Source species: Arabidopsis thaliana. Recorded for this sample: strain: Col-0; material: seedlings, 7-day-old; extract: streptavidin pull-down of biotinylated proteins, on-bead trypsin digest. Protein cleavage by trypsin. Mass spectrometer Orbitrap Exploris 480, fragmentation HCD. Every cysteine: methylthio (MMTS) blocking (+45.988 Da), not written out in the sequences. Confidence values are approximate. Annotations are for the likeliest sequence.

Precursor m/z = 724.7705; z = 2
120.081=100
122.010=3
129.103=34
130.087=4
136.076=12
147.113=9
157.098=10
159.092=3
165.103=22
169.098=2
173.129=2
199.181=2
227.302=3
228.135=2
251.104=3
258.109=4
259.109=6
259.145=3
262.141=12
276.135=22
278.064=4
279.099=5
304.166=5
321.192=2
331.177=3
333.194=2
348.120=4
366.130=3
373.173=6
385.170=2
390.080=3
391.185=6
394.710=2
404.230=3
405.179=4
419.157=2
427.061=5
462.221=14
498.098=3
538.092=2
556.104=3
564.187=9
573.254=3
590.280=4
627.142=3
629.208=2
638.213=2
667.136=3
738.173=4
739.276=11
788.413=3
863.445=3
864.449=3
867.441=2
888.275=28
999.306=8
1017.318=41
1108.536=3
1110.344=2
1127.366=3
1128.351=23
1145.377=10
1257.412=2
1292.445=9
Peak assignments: 147.113 -> y1+ +K; 262.141 -> y2+ +D; 391.185 -> y3+ +E; 462.221 -> y4+ +A; 590.280 -> y5+ +Q; 739.276 -> y6+ +C; 888.275 -> y7+ +C; 1017.318 -> y8+ +E; 1145.377 -> y9+ +Q; 1292.445 -> y10+ +F; 157.098 -> b2+ +GV; 304.166 -> b3+ +F; 130.087 -> y1-NH3+; 373.173 -> y3-H2O+; 573.254 -> y5-NH3+; 999.306 -> y8-H2O+; 1127.366 -> y9-H2O+; 1128.351 -> y9-NH3+; 564.187 -> y9-H2O++; 638.213 -> y10-NH3++; 129.103 -> a2+; 258.109 -> int QE; 276.135 -> int FQ; 278.064 -> int CQ; 405.179 -> int FQE; 427.061 -> int CCQ; 498.098 -> int CCQA; 556.104 -> int QECC; 120.081 -> imm(F)
Proposed sequence: GVFQECCQAEDK
Probability: 0.99
Runners-up: none
Modifications: only the fixed ones | Bonds covered: 10 of 11 | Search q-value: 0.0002 | From protein: Albumin (ALB, P02769) | Measured neutral mass: 1447.526 Da